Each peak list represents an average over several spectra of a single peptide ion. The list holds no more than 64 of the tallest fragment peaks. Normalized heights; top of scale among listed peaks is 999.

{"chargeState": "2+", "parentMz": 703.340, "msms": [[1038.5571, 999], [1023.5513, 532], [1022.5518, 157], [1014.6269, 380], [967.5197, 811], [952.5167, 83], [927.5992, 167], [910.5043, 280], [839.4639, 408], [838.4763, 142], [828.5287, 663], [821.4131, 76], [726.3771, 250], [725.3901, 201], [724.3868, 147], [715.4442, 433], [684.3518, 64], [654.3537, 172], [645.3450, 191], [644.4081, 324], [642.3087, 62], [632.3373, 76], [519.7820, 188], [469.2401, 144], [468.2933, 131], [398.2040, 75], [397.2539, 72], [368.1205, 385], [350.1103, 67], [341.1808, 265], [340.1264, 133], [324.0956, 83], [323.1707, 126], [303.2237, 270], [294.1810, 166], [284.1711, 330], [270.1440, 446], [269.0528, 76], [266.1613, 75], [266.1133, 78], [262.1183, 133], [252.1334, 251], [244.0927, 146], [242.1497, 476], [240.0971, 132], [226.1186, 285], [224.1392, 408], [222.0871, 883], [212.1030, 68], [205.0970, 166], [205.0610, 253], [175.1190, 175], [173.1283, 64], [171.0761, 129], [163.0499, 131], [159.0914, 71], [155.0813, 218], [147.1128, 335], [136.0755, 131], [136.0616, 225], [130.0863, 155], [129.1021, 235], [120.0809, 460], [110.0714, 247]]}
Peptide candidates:
  ST[Phospho]VAGALEEALHK | 55%
  S[Phospho]TVAGALEEALHK | 45%
Same sequence; the site is what is uncertain.
From protein: Adenylyl-sulfate kinase (cysC, P0A6J1)
Location: 42-54
Peak annotations, taking the likeliest candidate: 110.0714 [immonium H] | 129.1021 [y1-H2O] | 130.0863 [y1-NH3] | 147.1128 [y1] | 171.0761 [b2-H3PO4] | 242.1497 [int GAL] | 266.1613 [y2-H2O] | 269.0528 [b2] | 270.1440 [b3-H3PO4] | 284.1711 [y2] | 340.1264 [a3] | 341.1808 [b4-H3PO4] | 350.1103 [b3-H2O] | 368.1205 [b3] | 397.2539 [y3] | 398.2040 [b5-H3PO4] | 468.2933 [y4] | 469.2401 [b6-H3PO4] | 519.7820 [y10^2] | 654.3537 [p-H3PO4^2] | 726.3771 [y6] | 839.4639 [y7] | 910.5043 [y8] | 967.5197 [y9] | 1038.5571 [y10]

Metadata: Sample from Escherichia coli. Fragmentation: HCD.